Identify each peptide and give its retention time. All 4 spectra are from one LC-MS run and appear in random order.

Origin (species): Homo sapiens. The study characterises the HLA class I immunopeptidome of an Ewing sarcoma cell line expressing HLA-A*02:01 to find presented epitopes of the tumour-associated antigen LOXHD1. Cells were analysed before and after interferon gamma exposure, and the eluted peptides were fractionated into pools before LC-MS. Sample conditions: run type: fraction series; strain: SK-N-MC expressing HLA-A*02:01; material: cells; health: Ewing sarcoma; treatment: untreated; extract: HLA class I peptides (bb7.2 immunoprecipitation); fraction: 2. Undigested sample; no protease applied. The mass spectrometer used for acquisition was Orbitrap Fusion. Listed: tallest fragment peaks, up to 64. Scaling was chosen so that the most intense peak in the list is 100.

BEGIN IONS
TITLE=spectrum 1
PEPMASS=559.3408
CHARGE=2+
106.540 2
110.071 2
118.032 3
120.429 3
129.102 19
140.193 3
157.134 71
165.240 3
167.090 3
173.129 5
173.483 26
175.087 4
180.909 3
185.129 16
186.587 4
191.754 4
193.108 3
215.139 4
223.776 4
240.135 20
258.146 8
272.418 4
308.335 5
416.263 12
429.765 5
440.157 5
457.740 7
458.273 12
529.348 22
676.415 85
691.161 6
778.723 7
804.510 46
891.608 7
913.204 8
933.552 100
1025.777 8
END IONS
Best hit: AIEKFIRQL, 99%
Ion assignments:
157.134 a2
185.129 b2
240.135 int EK-H2O
258.146 int EK
416.263 y3
429.765 b7++
458.273 y7-H2O++
529.348 y4
676.415 y5
804.510 y6
933.552 y7
Recorded at 59.4 min

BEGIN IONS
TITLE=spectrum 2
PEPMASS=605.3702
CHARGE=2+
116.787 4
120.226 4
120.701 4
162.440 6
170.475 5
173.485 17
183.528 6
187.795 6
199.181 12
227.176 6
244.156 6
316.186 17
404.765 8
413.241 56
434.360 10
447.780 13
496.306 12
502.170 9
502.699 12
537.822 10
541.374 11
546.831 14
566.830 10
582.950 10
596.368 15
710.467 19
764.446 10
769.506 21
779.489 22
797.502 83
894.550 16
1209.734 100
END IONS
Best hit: LLQRKASPPTV, 99%
Ion assignments:
199.181 a2
227.176 b2
316.186 y3
413.241 y4
447.780 b8++
496.306 b9++
537.822 b10-H2O++
546.831 b10++
596.368 prec-H2O++
710.467 b6
769.506 a7
779.489 b7-H2O
797.502 b7
894.550 b8
1209.734 prec
Recorded at 33.7 min

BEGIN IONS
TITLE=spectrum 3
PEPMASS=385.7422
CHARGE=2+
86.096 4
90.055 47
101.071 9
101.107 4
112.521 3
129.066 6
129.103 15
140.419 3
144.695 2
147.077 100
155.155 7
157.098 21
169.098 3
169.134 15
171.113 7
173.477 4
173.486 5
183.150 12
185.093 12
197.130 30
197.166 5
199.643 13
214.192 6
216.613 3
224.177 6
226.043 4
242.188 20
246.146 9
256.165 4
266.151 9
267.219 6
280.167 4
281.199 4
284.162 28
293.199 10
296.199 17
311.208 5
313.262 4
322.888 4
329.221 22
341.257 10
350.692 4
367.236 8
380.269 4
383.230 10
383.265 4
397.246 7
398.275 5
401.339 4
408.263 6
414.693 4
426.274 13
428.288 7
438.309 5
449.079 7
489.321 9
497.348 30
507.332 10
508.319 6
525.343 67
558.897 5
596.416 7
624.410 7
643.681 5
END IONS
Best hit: KLSPVVGA, 99%
Ion assignments:
86.096 imm(L/I)
90.055 y1
101.107 a1
129.066 y2-H2O
129.103 int VG-CO
147.077 y2
157.098 int VG
169.134 int PV-CO
185.093 int SP
197.130 int PV
214.192 a2
224.177 b2-H2O
242.188 b2
246.146 y3
256.165 int VVG
266.151 int SPV-H2O
284.162 int SPV
296.199 int PVV
311.208 b3-H2O
329.221 b3
383.230 int SPVV
397.246 int LSPV
398.275 a4
408.263 b4-H2O
426.274 b4
497.348 a5
507.332 b5-H2O
508.319 b5-NH3
525.343 b5
596.416 a6
624.410 b6
Recorded at 35.5 min

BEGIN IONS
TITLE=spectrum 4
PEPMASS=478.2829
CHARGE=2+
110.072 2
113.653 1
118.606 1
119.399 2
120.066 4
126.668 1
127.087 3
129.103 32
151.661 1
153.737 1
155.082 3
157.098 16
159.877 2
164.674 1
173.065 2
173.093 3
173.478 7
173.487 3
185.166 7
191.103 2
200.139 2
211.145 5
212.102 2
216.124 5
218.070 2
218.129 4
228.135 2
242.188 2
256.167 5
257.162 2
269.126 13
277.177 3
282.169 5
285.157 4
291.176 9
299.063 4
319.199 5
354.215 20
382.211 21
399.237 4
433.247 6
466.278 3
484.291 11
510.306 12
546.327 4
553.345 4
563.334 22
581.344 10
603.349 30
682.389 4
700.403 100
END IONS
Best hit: GVVPGGGLKAT, 99%
Ion assignments:
120.066 y1
127.087 int PG-CO
129.103 a2
155.082 int PG
157.098 b2
173.093 y2-H2O
191.103 y2
200.139 int KA
212.102 int PGG
228.135 int GGL
242.188 int LK
256.167 b3
269.126 int PGGG
285.157 int GGGL
319.199 y3
382.211 int PGGGL
510.306 int PGGGLK
546.327 y6
603.349 y7
682.389 y8-H2O
700.403 y8
Recorded at 38.1 min